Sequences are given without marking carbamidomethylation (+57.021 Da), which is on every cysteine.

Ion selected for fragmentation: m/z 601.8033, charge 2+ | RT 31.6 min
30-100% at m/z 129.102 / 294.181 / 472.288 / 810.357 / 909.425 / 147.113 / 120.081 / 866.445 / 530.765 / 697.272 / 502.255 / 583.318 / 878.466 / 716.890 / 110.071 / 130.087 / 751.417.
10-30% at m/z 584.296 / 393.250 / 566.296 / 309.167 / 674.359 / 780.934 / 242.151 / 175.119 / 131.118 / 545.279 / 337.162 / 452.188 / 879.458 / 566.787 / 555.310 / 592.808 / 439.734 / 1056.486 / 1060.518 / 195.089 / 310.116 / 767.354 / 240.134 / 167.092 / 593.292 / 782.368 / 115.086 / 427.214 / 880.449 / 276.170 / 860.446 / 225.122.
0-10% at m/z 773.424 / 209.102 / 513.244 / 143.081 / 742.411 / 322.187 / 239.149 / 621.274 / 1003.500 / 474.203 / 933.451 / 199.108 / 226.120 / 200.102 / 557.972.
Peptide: AAGHDGGMIVFK
Assignment confidence: 99%
Mods: none | Molecular formula: C53H83N15O15S | Monoisotopic mass: 1201.5914 Da | Intensity explained: 62% | Cleavages seen: 8 of 11 | Source protein: Coatomer subunit alpha (Copa, Q8CIE6) | Protein positions: 307-318 | Species: Mus musculus | Specificity: one end was not made by the enzyme
Fragment assignments:
147.113: y1
294.181: y2
393.250: y3
751.417: y7
866.445: y8
1003.500: y9
502.255: y9++
1060.518: y10
530.765: y10++
143.081: b2
200.102: b3
337.162: b4
452.188: b5
697.272: b8
810.357: b9
909.425: b10
1056.486: b11
129.102: y1-H2O
130.087: y1-NH3
276.170: y2-H2O
115.086: a2
309.167: a4
593.292: prec-NH3++
167.092: GH-CO internal
195.089: GH internal
310.116: GHD internal
110.071: immonium H
120.081: immonium F

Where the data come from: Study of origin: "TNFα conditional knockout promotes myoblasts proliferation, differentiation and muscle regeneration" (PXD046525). This sample is of Mus musculus origin. The sample: material: primary myoblasts; genotype: floxed control (Tnf flox); time: 2 days differentiation; extract: cytoplasmic protein fraction. Protease: trypsin. Spectra were recorded on Orbitrap Exploris 480 using HCD fragmentation.